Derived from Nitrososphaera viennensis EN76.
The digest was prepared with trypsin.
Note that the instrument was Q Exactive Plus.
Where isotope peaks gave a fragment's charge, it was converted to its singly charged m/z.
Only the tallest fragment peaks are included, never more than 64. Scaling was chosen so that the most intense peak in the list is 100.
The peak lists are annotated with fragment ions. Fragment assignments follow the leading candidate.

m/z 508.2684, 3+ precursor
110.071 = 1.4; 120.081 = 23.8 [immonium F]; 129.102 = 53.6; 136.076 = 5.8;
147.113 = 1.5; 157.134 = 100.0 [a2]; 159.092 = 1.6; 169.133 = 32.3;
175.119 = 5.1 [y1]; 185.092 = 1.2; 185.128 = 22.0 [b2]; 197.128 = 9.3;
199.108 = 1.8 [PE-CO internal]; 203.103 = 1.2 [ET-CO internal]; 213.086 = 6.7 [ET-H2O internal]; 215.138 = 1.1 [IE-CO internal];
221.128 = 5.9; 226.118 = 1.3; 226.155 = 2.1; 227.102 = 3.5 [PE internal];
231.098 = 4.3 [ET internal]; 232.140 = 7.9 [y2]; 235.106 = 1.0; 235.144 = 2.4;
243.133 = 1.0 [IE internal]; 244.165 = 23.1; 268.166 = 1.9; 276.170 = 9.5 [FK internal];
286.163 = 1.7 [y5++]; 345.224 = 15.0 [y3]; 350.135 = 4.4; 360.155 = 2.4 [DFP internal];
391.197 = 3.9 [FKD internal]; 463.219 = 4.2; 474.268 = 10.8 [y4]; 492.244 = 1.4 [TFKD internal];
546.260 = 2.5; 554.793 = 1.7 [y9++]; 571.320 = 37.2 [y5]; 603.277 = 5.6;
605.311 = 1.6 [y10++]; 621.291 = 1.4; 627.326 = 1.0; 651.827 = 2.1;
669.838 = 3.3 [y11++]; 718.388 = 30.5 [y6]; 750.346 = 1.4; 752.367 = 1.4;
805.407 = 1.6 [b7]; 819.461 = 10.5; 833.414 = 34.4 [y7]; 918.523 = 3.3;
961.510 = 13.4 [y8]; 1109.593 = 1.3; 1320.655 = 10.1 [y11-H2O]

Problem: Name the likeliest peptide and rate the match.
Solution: AIETFKDFPEIGR
Assignment confidence: 99%

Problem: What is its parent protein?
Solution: Elongation factor 1-alpha (ef1a, A0A060HQ54), residues 398 to 410.

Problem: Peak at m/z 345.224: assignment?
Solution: Ion: y3. m/z: 345.224. Corresponds to the last 3 residues (IGR), charge 1+.

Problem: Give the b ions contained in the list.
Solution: b2 and b7.

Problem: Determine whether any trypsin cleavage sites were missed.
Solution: 1, after K6.